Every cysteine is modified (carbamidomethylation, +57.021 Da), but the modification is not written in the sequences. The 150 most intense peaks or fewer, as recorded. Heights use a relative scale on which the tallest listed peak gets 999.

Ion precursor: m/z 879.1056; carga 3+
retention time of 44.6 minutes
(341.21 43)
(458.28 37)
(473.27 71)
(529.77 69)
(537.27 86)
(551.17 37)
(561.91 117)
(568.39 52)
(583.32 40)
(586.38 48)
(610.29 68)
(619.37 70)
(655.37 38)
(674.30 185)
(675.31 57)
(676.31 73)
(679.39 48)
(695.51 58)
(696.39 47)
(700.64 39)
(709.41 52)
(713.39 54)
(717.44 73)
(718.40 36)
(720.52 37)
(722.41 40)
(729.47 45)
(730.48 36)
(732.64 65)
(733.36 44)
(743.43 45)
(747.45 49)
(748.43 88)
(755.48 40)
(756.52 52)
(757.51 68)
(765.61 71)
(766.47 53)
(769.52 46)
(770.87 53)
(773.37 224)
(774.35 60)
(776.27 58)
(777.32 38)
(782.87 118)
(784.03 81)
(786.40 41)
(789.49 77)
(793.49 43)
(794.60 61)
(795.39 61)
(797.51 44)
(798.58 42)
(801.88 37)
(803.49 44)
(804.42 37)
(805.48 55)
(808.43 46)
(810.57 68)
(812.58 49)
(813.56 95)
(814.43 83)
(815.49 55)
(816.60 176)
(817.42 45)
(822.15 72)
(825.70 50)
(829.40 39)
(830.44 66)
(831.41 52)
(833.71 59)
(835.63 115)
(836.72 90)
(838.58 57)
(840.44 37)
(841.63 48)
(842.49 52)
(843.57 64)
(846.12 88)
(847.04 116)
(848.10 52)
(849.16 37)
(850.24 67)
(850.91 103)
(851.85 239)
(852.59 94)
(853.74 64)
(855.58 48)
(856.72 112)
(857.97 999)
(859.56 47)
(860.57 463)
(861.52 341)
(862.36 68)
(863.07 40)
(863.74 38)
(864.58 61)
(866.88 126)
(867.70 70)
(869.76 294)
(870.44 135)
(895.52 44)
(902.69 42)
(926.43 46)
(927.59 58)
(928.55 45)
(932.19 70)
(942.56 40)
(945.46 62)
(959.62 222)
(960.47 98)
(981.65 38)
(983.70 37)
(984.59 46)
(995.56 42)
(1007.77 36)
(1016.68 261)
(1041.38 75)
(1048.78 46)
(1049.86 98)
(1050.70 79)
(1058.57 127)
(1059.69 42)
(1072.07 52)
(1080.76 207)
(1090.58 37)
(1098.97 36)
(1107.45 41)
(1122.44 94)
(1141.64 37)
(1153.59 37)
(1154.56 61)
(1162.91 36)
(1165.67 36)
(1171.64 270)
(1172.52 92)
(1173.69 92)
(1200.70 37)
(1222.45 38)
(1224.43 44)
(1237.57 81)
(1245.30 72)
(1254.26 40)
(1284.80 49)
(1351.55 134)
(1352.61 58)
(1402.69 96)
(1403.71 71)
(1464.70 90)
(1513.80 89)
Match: STTWKLNNLLLNDYWVHNEM[Oxidation]K
Confidence: almost certain
Modified residues: oxidation on M20 | Molecular formula: C119H179N31O35S | Theoretical neutral mass: 2634.2901 Da | Matched intensity: 25% | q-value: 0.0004 | Order not shown by the fragments: S1-T2, Y14-W15, N18-K21
Peak assignments: 537.27 = y4 | 561.91 = y8++ | 674.30 = y5 | 675.31 = y5 isotope | 676.31 = y10++ | 717.44 = b6 | 718.40 = b6 isotope | 748.43 = b13-H2O++ | 773.37 = y6 | 774.35 = y6 isotope | 782.87 = y18+++ | 816.60 = y19+++ | 846.12 = y13++ | 945.46 = b8 | 1016.68 = y16++ | 1049.86 = b17++ | 1058.57 = b9 | 1059.69 = b9 isotope | 1080.76 = y17++ | 1122.44 = y8 | 1171.64 = b10 or b19++ | 1237.57 = y9 | 1284.80 = b11 | 1351.55 = y10 | 1352.61 = y10 isotope | 1464.70 = y11 | 1513.80 = b13

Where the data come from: Experimental condition: run type: standard; material: synthetic tryptic peptide pool. Fragmentation: CID; instrument: Orbitrap Fusion ETD. The fragment scans are low resolution (about ±0.5 m/z). Material: synthetic peptides.